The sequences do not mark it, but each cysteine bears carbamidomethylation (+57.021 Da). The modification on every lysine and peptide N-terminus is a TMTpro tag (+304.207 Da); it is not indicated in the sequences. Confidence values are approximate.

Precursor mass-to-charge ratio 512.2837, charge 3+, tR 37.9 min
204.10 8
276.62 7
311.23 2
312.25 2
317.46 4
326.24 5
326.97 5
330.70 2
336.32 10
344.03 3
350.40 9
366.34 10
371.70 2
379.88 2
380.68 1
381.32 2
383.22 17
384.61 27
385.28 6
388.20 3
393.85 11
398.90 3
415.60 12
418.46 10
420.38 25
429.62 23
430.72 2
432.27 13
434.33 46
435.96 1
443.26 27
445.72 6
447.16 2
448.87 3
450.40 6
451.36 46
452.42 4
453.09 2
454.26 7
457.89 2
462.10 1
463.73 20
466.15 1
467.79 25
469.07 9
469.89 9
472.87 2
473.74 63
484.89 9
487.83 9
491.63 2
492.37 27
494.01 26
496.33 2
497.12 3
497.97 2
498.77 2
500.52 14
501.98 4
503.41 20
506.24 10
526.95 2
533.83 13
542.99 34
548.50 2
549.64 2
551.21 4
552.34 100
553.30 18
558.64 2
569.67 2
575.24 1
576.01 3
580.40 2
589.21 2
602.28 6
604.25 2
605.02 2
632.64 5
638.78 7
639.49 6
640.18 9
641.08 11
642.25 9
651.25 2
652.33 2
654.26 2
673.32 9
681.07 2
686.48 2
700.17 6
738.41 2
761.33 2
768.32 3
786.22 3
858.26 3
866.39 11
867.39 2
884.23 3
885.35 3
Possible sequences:
* DIS(ph)PSVTK [99%]
Molecular formula: C52[13C]14H114N11[15N]4O23P; Theoretical neutral mass: 1533.8301 Da; Mass error: -0.5 ppm; Backbone bonds with an ion: 6 of 7; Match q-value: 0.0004; Protein: RING1 and YY1-binding protein (Rybp, Q8CCI5); Position in protein: 97-104; Organism: Mus musculus; Residues whose order the peaks leave open: S5-V6
Matched peaks: y_1 at 451.36 | y_2 at 552.34 | y_4 at 738.41 | y_5++ at 418.46 | y_6++ at 501.98 | b_1 at 420.38 | b_6++ at 492.37 | b_7++ at 542.99 | b_4-H3PO4++ at 350.40 | b_5-H2O at 866.39 | b_5-H3PO4++ at 393.85 | b_7-H3PO4++ at 494.01 | b_7-H2O++ at 533.83 | y_1 M+1 at 452.42 | y_2 M+1 at 553.30 | b_5-H2O M+1 at 867.39

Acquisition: Derived from Mus musculus. Conditions of this sample: strain: Collaborative Cross strains (mixed in multiplex); material: kidney; treatment: fasted 6 hours; extract: Fe-NTA phosphopeptide enrichment; multiplexed samples: male and female mice of 58 Collaborative Cross strains plus pooled reference. The peptides result from digestion with trypsin. Fragmentation: CID. Expect fragment mass errors of up to 0.5 m/z.